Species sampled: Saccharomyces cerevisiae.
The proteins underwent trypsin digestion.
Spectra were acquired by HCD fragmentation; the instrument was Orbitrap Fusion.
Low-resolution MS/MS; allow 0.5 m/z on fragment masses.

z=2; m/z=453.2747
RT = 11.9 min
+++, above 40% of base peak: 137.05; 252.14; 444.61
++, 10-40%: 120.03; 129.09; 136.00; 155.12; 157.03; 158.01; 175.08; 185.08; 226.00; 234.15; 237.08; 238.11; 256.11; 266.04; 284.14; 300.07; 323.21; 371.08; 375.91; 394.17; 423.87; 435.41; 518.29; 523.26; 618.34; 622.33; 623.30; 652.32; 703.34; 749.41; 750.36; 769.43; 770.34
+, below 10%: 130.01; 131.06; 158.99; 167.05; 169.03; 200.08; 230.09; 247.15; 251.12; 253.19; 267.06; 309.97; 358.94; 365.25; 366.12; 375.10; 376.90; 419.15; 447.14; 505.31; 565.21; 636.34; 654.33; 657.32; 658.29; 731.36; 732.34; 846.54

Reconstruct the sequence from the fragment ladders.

With m/z 453.2747 and charge 2+, the precursor has a neutral mass of 904.535 Da.

y series, C-terminal residue first, counted from water plus a proton (19.018):
y? 155.12: +136.10 = a gap, not read here
y? 252.14: +97.02 = P
y? 323.21: +71.07 = A
y? 394.17: +70.96 = A
y? 523.26: +129.09 = E
y? 622.33: +99.07 = V
y? 769.43: +147.10 = F
Difference between MH+ and the last y ion: 136.11 = a gap, not read here

b-ion ladder, read starting at the N-terminus, from a single proton (1.007):
b2 284.14: +283.13 = possibly P + W
b? 654.33: +370.19 = a gap, not read here
Delta mass, final b ion to full peptide (MH+ minus water): 233.20 = a gap, not read here

Putting the steps together: [136.11 Da]FVEAAP[136.10 Da]. This is not a full sequence.

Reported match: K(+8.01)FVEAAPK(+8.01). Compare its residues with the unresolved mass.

- K(+8.01): calculated 136.109, observed 136.11
- K(+8.01): calculated 136.109, observed 136.10
Calculated mass 904.535 Da; observed 904.535 Da.

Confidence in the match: 99%
Matched peaks:
* 120.03 = imm(F)
* 137.05 = y1-H2O
* 155.12 = y1
* 234.15 = y2-H2O
* 252.14 = y2
* 256.11 = a2
* 284.14 = b2
* 323.21 = y3
* 365.25 = b3-H2O
* 366.12 = b3-NH3
* 394.17 = y4
* 444.61 = prec-H2O++
* 505.31 = y5-H2O
* 523.26 = y5
* 565.21 = b5-H2O
* 622.33 = y6
* 623.30 = y6 M+1
* 636.34 = b6-H2O
* 654.33 = b6
* 769.43 = y7